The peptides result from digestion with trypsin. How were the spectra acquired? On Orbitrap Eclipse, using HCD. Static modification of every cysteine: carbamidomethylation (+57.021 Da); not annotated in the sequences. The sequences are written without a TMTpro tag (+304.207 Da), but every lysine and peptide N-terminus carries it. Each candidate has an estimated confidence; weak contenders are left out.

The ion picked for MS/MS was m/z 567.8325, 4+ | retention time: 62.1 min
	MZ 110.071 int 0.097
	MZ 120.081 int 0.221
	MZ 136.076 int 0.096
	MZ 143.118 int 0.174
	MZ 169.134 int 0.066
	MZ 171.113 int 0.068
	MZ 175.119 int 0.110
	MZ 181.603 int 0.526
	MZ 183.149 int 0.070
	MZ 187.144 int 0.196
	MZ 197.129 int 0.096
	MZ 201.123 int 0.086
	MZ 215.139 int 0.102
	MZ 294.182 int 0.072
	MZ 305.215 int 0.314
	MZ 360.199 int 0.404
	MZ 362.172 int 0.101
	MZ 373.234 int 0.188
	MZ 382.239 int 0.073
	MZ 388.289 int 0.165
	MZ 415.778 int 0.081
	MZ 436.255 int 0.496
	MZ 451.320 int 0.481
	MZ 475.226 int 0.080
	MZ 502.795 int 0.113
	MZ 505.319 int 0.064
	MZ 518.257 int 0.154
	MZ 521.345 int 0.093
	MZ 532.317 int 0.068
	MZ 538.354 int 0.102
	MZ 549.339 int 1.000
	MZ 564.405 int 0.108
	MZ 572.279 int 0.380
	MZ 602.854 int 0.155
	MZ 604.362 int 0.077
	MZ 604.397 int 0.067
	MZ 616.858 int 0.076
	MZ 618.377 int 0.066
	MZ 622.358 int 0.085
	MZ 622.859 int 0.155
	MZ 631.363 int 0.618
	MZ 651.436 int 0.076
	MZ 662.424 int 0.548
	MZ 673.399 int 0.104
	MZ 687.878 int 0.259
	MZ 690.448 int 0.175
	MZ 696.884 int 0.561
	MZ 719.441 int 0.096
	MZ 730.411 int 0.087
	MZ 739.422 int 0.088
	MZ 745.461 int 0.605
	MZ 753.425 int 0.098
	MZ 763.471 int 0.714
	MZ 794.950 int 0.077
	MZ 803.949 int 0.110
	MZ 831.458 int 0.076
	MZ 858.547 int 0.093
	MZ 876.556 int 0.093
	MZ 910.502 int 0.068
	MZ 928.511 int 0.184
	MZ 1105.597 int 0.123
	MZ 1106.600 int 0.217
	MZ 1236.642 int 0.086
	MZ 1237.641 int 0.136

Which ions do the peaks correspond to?
175.119 y1
360.199 y3
475.226 y4
572.279 y5
502.795 y6^2
602.854 y8^2
631.363 y9^2
696.884 y10^2
753.425 y11^2
803.949 y12^2
436.255 b1
549.339 b2
662.424 b3
763.471 b4
876.556 b5
622.358 y9-H2O^2
687.878 y10-H2O^2
794.950 y12-H2O^2
745.461 b4-H2O
858.547 b5-H2O
521.345 a2
187.144 internal IT-CO
197.129 internal IT-H2O
201.123 internal TV
215.139 internal IT
690.448 internal GTVK
305.215 whole tag

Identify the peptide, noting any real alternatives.
1. MLITIMGTVKPN[+0.9840]ANR [0.98]

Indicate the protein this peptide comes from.
Galectin-3 (Lgals3, P16110), residues 144 to 158.

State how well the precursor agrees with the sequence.
That is an error of +0.8 ppm, since the calculated m/z is 567.8320.

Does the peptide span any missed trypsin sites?
There are none.